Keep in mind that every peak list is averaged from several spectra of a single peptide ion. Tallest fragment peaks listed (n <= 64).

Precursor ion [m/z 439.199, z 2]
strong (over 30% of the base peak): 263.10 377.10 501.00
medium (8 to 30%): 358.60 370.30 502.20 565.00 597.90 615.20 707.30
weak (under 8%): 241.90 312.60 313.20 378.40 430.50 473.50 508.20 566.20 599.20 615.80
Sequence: AVAAGMNPM(ox)
Reliability: 99%
Chemical formula: C35H60N10O12S2
Theoretical neutral mass: 876.3834 Da
Bonds covered: 5 of 8
Protein match: Chaperonin GroEL (groEL, P0A6F5)
Peak assignments: 263.10: y2, 377.10: y3, 508.20: y4, 565.00: y5, 707.30: y7, 313.20: b4, 370.30: b5, 501.00: b6, 615.20: b7

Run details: The sample material stems from Escherichia coli. MS/MS fragmentation: CID. Low-resolution MS/MS; allow 0.5 m/z on fragment masses.